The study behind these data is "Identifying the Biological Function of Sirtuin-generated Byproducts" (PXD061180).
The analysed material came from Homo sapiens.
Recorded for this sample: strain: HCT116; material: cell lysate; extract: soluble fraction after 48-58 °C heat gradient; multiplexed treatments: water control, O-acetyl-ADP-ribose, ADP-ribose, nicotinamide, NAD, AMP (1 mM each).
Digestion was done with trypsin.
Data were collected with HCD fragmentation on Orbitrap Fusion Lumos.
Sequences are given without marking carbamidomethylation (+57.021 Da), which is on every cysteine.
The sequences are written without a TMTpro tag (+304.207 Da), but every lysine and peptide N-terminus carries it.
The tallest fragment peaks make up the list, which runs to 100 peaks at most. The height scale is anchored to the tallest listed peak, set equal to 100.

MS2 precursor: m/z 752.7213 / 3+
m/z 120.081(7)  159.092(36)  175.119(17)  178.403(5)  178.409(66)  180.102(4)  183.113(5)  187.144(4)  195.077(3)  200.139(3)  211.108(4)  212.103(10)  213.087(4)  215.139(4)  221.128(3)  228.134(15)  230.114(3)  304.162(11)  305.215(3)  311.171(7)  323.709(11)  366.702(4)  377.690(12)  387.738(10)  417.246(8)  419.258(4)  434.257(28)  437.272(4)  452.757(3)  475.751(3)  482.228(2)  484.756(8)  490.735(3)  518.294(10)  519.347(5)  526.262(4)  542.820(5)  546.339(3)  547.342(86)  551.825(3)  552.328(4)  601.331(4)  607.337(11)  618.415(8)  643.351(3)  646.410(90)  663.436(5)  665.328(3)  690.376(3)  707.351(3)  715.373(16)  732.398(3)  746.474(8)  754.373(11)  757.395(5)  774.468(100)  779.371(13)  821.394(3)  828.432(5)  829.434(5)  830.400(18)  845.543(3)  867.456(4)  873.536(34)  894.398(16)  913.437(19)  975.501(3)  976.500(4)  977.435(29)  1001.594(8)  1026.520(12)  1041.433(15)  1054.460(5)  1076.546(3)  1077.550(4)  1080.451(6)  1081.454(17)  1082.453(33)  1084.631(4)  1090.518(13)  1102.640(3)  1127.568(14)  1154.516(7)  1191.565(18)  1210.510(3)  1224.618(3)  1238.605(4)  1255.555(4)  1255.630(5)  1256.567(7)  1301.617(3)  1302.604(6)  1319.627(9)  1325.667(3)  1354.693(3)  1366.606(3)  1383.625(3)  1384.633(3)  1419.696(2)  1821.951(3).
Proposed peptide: ELVQVQTLM[Oxidation]DNM[Oxidation]TLER - secure, 99%
Monoisotopic mass: 2255.1462 Da
Error: -1.8 ppm
Protein's organism: Homo sapiens
Observed mass: 2255.142 Da
Order not fixed by the main ion series: none
Identified fragments:
m/z 175.119: y1
m/z 187.144: internal TL-28
m/z 200.139: internal VQ-28
m/z 212.103: internal QT-18
m/z 215.139: internal TL
m/z 228.134: internal VQ
m/z 230.114: internal QT
m/z 304.162: y2
m/z 305.215: cleaved tag
m/z 417.246: y3
m/z 434.257: b1
m/z 518.294: y4
m/z 519.347: a2
m/z 547.342: b2
m/z 601.331: y5-64
m/z 618.415: a3
m/z 646.410: b3
m/z 665.328: y5
m/z 715.373: y6-64
m/z 746.474: a4
m/z 774.468: b4
m/z 779.371: y6
m/z 830.400: y7-64
m/z 845.543: a5
m/z 873.536: b5
m/z 894.398: y7
m/z 977.435: y8-64
m/z 1001.594: b6
m/z 1041.433: y8
m/z 1084.631: b7-18
m/z 1090.518: y9-64
m/z 1102.640: b7
m/z 1154.516: y9
m/z 1191.565: y10-64
m/z 1255.555: y10
m/z 1319.627: y11-64
m/z 1366.606: y11-17
m/z 1383.625: y11
m/z 1384.633: y11+i